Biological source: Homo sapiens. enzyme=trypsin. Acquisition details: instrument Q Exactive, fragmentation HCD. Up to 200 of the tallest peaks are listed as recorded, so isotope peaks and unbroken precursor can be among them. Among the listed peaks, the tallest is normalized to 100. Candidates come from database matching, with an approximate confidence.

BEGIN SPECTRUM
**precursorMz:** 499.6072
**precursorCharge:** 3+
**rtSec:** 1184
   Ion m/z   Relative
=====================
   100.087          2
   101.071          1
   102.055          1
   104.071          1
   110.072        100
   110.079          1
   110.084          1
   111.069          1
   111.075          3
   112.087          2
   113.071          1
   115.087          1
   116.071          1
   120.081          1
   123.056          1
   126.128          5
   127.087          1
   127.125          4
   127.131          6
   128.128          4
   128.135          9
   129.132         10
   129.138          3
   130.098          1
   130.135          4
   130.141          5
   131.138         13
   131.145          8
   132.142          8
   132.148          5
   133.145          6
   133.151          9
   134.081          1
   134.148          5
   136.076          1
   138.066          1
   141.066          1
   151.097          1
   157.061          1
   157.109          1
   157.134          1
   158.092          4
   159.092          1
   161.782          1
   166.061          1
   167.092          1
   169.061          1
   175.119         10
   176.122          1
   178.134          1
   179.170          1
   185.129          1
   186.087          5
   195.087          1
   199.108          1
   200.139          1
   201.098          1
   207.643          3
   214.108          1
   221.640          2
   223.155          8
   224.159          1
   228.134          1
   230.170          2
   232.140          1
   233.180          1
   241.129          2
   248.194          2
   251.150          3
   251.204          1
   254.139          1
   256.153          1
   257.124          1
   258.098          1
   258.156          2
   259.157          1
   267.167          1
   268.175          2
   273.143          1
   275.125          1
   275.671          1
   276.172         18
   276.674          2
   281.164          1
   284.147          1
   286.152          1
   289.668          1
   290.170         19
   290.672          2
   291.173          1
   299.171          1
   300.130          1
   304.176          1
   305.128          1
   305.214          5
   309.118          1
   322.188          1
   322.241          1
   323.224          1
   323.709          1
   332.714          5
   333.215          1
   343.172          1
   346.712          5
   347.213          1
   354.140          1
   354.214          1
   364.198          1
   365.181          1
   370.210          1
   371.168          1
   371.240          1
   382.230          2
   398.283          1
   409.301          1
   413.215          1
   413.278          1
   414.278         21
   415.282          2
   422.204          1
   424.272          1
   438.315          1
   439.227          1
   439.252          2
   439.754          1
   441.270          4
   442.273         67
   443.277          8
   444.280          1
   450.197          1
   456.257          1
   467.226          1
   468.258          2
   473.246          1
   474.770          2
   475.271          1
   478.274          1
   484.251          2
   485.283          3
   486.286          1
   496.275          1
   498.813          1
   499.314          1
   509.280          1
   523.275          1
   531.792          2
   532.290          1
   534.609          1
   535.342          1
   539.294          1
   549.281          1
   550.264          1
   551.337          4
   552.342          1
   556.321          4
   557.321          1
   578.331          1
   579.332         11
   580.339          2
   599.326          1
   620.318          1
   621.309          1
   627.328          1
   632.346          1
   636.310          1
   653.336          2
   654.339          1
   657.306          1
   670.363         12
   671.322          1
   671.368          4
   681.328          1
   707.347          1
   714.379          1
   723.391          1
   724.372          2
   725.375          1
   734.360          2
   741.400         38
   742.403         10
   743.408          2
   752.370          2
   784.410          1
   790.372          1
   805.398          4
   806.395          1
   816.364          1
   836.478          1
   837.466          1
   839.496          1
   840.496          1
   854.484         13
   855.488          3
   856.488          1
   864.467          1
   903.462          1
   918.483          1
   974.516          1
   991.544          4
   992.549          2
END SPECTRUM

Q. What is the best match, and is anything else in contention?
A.
1. [TMTpro]-HHIANANLM[Oxidation]R (99%)

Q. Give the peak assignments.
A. 175.119 -> y1 | 549.281 -> y4 | 620.318 -> y5 | 734.360 -> y6 | 805.398 -> y7 | 918.483 -> y8 | 442.273 -> b1 | 221.640 -> b1++ | 579.332 -> b2 | 290.170 -> b2++ | 346.712 -> b3++ | 382.230 -> b4++ | 439.252 -> b5++ | 474.770 -> b6++ | 531.792 -> b7++ | 157.109 -> y1-H2O | 158.092 -> y1-NH3 | 258.156 -> y2-CH4SO | 305.128 -> y2-NH3 | 371.240 -> y3-CH4SO | 485.283 -> y4-CH4SO | 556.321 -> y5-CH4SO | 670.363 -> y6-CH4SO | 741.400 -> y7-CH4SO | 854.484 -> y8-CH4SO | 991.544 -> y9-CH4SO | 281.164 -> b2-H2O++ | 523.275 -> b7-NH3++ | 653.336 -> b9-NH3++ | 414.278 -> a1 | 551.337 -> a2 | 478.274 -> prec-CH4SO+++ | 157.134 -> internal IA-CO | 185.129 -> internal IA | 186.087 -> internal AN | 200.139 -> internal NL-CO | 223.155 -> internal HI-CO | 228.134 -> internal NL | 251.150 -> internal HI | 257.124 -> internal ANA | 299.171 -> internal IAN | 300.130 -> internal NAN | 322.188 -> internal HIA | 370.210 -> internal IANA | 371.168 -> internal ANAN | 413.215 -> internal NANL | 110.072 -> immonium H | 112.087 -> immonium R-NH3 | 305.214 -> whole tag | 126.128 -> reporter ion | 127.125 -> reporter ion | 127.131 -> reporter ion | 128.128 -> reporter ion | 128.135 -> reporter ion | 129.132 -> reporter ion | 129.138 -> reporter ion | 130.135 -> reporter ion | 130.141 -> reporter ion | 131.138 -> reporter ion | 131.145 -> reporter ion | 132.142 -> reporter ion | 132.148 -> reporter ion | 133.145 -> reporter ion | 133.151 -> reporter ion | 134.148 -> reporter ion | 176.122 -> y1 M+1 | 224.159 -> internal HI-CO M+1 | 259.157 -> y2-CH4SO M+1 | 290.672 -> b2++ M+1 | 291.173 -> b2++ M+2 | 347.213 -> b3++ M+1 | 415.282 -> a1 M+1 | 439.754 -> b5++ M+1 | 443.277 -> b1 M+1 | 444.280 -> b1 M+2 | 475.271 -> b6++ M+1 | 486.286 -> y4-CH4SO M+1 | 532.290 -> b7++ M+1 | 552.342 -> a2 M+1 | 557.321 -> y5-CH4SO M+1 | 580.339 -> b2 M+1 | 671.368 -> y6-CH4SO M+1 | 742.403 -> y7-CH4SO M+1 | 743.408 -> y7-CH4SO M+2 | 806.395 -> y7 M+1 | 855.488 -> y8-CH4SO M+1 | 856.488 -> y8-CH4SO M+2 | 992.549 -> y9-CH4SO M+1

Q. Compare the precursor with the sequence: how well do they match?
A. The calculated m/z equals 499.6074; accordingly, the error equals -0.3 ppm.